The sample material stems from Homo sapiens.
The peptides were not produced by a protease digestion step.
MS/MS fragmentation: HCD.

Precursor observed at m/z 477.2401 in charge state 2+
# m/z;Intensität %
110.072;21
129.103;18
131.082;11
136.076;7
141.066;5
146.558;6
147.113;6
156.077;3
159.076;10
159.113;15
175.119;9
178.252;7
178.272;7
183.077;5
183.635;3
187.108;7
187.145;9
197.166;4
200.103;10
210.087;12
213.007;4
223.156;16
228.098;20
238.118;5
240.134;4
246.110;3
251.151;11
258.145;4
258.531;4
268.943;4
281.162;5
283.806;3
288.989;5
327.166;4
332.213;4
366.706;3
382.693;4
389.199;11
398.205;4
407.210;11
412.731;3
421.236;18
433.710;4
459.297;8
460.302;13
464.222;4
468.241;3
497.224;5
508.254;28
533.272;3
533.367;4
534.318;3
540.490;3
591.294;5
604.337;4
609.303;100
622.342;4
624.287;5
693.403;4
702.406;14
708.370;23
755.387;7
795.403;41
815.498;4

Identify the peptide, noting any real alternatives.
GTSVTTTMR
Confidence in the match: confident

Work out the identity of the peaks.
y5 609.303 | y7 795.403 | y4 508.254 | y6 708.370 | b3-H2O 228.098 | int SV-CO 159.113 | y3-H2O 389.199 | a2 131.082 | y3 407.210 | b2 159.076 | y1 175.119 | int SV 187.108 | y5-H2O 591.294 | b2-H2O 141.066 | b4-H2O 327.166 | y7++ 398.205 | b3 246.110

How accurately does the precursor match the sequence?
Referenced to the computed m/z of 477.2397, the error is +0.9 ppm.

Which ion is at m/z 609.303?
The annotation at m/z 609.303 is y5, which stands for the last 5 residues (TTTMR), charge 1+.

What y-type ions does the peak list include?
y1, y3, y4, y5, y6 and y7.